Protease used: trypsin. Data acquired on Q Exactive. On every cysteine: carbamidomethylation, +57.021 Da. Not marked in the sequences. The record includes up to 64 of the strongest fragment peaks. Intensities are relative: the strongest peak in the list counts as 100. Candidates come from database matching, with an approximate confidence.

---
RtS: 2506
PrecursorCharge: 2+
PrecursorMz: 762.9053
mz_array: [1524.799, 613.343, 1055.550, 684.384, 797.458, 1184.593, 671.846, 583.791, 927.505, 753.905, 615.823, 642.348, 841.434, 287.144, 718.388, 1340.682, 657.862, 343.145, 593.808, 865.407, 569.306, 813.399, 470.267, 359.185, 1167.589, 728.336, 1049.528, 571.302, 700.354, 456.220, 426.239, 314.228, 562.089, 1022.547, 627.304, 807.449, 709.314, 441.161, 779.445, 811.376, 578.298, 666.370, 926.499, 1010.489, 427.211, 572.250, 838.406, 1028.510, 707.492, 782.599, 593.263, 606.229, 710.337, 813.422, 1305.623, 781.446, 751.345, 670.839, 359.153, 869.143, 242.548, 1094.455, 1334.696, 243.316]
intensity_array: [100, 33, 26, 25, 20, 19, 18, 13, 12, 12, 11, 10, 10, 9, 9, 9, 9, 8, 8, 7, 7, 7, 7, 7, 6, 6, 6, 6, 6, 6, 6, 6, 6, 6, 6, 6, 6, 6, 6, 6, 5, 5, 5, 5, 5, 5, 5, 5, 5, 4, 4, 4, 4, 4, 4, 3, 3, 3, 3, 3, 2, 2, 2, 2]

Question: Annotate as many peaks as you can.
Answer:
613.343: y(5)
684.384: y(6) +A
797.458: y(7) +L
926.499: y(8) +E
1055.550: y(9) +E
1184.593: y(10) +E
1340.682: y(12) +GV
670.839: y(12)(2+)
470.267: b(5)
728.336: b(7) +EE
841.434: b(8) +L
1049.528: b(10) +AH
666.370: y(6)-H2O
779.445: y(7)-H2O
583.791: y(10)-H2O(2+)
718.388: y(13)-H2O(2+)
710.337: b(7)-H2O
700.354: a(7)
753.905: p-H2O(2+)
1524.799: p

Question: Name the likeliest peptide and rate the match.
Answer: ALGVEEELAHTSIR
Match confidence: confident, 99%

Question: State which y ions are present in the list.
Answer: y5, y6, y7, y8, y9, y10 and y12.